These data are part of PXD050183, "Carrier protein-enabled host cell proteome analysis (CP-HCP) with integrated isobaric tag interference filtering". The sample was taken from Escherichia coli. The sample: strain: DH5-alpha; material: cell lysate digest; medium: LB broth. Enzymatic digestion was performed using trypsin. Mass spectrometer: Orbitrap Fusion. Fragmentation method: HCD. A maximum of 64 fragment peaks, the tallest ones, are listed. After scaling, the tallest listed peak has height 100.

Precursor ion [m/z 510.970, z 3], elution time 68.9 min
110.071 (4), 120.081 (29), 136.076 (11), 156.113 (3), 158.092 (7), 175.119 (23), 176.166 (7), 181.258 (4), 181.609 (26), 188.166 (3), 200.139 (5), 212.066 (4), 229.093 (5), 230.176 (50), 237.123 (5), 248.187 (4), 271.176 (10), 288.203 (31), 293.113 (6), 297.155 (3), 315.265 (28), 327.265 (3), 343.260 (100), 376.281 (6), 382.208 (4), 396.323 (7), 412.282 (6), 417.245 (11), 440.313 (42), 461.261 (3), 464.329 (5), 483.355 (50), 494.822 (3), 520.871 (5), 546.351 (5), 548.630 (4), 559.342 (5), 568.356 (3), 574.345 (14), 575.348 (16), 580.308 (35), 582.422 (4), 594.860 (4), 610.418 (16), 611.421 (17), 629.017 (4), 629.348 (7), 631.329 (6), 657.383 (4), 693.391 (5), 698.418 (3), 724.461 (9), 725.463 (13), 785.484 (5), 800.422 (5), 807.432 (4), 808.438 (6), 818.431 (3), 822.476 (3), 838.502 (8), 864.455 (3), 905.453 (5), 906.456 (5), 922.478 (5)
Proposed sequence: (+229.16)-LPAVNNIYELR (almost certain, 99%)
Elemental formula: C67[13C]4H116N17[15N]O19 | Calculated mass: 1529.8769 Da | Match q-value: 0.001 | Protein match: Elongation factor 4 (lepA, P60787) | Protein positions: 390-400 | Organism: Escherichia coli | Order not fixed by the main ion series: A3-V4
Annotated peaks:
136.08 Imm-Y
158.09 y1-17
175.12 y1
229.09 internal-NN
271.18 y2-17
288.20 y2
293.11 internal-YE
315.27 a1
343.26 b1
382.21 internal-PAVN
417.25 y3
440.31 b2
483.36 a3
580.31 y4
610.42 b4
693.39 y5
724.46 b5
807.43 y6
838.50 b6